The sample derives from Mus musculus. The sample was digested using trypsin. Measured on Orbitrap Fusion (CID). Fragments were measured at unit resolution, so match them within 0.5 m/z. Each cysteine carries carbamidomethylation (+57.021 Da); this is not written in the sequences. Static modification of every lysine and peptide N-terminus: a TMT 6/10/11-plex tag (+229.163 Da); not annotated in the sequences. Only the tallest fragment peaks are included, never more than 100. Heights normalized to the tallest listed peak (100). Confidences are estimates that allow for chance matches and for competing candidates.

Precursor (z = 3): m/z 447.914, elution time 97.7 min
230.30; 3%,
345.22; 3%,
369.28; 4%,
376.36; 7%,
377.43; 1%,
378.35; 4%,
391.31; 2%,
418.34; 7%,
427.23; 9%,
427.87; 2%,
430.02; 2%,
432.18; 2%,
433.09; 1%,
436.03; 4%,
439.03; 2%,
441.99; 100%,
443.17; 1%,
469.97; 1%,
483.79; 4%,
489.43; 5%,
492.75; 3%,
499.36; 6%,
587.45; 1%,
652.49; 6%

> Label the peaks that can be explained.
y1 +K at 376.36 | y2 +I at 489.43 | y3 +Y at 652.49 | y6²⁺ +SEE at 499.36 | b1 +D at 345.22 | b2 +S at 432.18 | b5²⁺ +EEY at 427.23 | b6²⁺ +I at 483.79 | b5-H2O²⁺ at 418.34 | prec-H2O³⁺ at 441.99 | y1 iso1 at 377.43

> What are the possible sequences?
DSEEYIK
Confidence: 99%

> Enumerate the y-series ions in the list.
y1, y2, y3 and y6.

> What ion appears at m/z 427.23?
m/z 427.23 is labelled b5²⁺, which refers to the first 5 residues (DSEEY), charge 2+.

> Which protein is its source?
Adenylate kinase 8 (Ak8, Q32M07), residues 424 to 430.

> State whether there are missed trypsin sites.
Missed sites: 0.